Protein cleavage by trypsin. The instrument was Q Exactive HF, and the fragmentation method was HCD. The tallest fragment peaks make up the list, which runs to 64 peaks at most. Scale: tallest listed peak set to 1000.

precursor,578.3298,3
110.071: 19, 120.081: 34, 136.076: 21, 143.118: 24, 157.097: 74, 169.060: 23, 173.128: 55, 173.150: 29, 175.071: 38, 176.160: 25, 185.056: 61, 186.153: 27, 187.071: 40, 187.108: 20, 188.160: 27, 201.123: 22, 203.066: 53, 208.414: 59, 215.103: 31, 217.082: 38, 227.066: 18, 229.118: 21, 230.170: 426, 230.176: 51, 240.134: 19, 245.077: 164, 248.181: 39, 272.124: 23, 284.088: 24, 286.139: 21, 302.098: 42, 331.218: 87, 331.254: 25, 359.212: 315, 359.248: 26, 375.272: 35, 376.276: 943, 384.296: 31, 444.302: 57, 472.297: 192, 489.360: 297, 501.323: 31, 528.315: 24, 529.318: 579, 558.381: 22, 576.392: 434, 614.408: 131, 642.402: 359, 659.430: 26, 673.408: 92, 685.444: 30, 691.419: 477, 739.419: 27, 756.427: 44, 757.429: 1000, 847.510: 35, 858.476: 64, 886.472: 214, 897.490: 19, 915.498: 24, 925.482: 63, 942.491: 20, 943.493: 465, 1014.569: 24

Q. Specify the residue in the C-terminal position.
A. K, that is, lysine.

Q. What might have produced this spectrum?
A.
  (+229.16)-ELGLDEGVDSLK(+229.16)	99%

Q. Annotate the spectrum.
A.
* 757.429 = b5
* 376.276 = y1
* 529.318 = b3
* 691.419 = y4
* 943.493 = b7
* 576.392 = y3
* 230.170 = whole tag
* 642.402 = b4
* 359.212 = b1
* 489.360 = y2
* 886.472 = b6
* 472.297 = b2
* 245.077 = int DE
* 614.408 = a4
* 673.408 = y4-H2O
* 331.218 = a1
* 157.097 = int GV
* 858.476 = a6
* 925.482 = b7-H2O
* 185.056 = int DS-H2O
* 444.302 = a2
* 173.128 = int SL-CO
* 203.066 = int DS
* 302.098 = int DEG
* 187.071 = int EG
* 217.082 = int DE-CO
* 175.071 = int DS-CO
* 847.510 = y6
* 215.103 = int VD
* 501.323 = a3
* 739.419 = b5-H2O
* 359.248 = y1-NH3
* 915.498 = a7
* 284.088 = int DEG-H2O
* 272.124 = int GVD
* 169.060 = int EG-H2O
* 201.123 = int SL
* 558.381 = y3-H2O
* 229.118 = int LD
* 286.139 = int GLD
* 187.108 = int VD-CO
* 227.066 = int DE-H2O